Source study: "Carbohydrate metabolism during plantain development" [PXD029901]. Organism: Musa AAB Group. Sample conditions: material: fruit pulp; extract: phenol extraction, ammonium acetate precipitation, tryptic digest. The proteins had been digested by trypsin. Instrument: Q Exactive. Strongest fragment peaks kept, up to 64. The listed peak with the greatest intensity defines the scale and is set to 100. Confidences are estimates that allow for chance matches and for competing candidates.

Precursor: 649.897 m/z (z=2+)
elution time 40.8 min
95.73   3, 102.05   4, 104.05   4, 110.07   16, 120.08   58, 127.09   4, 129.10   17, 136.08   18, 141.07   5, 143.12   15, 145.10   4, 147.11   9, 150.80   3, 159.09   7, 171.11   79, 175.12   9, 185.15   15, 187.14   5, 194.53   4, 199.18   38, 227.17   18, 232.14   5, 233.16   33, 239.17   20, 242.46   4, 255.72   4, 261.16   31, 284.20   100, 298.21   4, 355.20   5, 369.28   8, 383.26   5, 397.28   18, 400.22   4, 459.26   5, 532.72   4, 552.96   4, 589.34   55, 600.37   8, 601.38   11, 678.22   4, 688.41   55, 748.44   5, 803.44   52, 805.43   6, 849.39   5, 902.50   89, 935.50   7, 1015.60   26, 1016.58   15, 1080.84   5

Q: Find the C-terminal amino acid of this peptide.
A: Arginine [R].

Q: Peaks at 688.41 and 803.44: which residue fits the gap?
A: The match is aspartate (D): gap 115.03, residue mass 115.03.

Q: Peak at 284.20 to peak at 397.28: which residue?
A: Peak-to-peak difference 113.08; matches leucine or isoleucine (L/I), residue mass 113.08.

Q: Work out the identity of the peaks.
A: y1 +R = 175.12, y2 +G = 232.14, y5 +PIF = 589.34, y6 +V = 688.41, y7 +D = 803.44, y8 +V = 902.50, y9 +I = 1015.60, b2 +VA = 171.11, b3 +L = 284.20, b4 +I = 397.28, a2 = 143.12, a4 = 369.28, LI-CO internal = 199.18, LI internal = 227.17, IF-CO internal = 233.16, IF internal = 261.16, ALI internal = 298.21, immonium F = 120.08

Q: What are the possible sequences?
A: VALIVDVPIFGR [0.99]